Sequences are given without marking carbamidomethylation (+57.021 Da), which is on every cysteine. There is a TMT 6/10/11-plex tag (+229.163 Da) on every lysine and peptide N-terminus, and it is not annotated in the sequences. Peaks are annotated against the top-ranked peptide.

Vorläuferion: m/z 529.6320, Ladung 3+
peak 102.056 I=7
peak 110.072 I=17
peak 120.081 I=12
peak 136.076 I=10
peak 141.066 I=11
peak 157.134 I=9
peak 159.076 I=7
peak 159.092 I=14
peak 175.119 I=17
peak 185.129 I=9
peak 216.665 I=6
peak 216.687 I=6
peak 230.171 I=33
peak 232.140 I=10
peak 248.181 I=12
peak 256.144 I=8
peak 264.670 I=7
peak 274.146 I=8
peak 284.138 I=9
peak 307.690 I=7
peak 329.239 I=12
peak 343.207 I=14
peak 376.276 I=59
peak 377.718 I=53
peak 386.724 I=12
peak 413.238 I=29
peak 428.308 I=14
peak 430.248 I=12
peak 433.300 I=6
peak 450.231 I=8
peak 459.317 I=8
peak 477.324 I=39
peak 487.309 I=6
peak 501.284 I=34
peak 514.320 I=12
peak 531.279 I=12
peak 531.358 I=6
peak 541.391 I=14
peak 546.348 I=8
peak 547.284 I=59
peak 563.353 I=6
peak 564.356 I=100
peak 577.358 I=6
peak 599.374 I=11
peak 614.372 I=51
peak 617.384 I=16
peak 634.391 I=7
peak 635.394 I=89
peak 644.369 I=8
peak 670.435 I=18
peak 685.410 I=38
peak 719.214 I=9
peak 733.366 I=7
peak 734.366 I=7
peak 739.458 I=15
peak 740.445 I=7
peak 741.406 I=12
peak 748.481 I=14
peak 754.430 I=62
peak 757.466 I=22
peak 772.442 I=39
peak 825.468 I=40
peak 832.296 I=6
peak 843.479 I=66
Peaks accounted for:
  175.119 y1
  450.231 y4
  547.284 y5
  274.146 y5^2
  733.366 y6
  329.239 b1
  428.308 b2
  541.391 b3
  670.435 b4
  757.466 b5
  739.458 b5-H2O
  102.056 immonium E
  159.092 immonium W
  230.171 whole tag
Candidate: VVLESPWPSSTR
Reliability: very strong, 99%
Monoisotopic mass: 1585.8667 Da
Precursor mass error: +4.7 ppm
Share of listed intensity explained: 19%
Cleavages seen: 9 of 11
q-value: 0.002
Residues the ladder does not order: S9-T11

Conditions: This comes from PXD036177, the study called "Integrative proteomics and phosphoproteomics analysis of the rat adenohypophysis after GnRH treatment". Taxon: Rattus norvegicus. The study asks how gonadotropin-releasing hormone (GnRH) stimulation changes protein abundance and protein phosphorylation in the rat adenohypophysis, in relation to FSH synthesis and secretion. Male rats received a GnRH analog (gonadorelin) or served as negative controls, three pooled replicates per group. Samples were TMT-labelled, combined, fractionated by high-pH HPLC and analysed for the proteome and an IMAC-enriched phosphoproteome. Recorded for this sample: material: adenohypophysis; multiplexed conditions: negative control and GnRH (gonadorelin) treated. Proteolysis was carried out with trypsin. The fragmentation method was HCD, and the measurements were made on Q Exactive HF.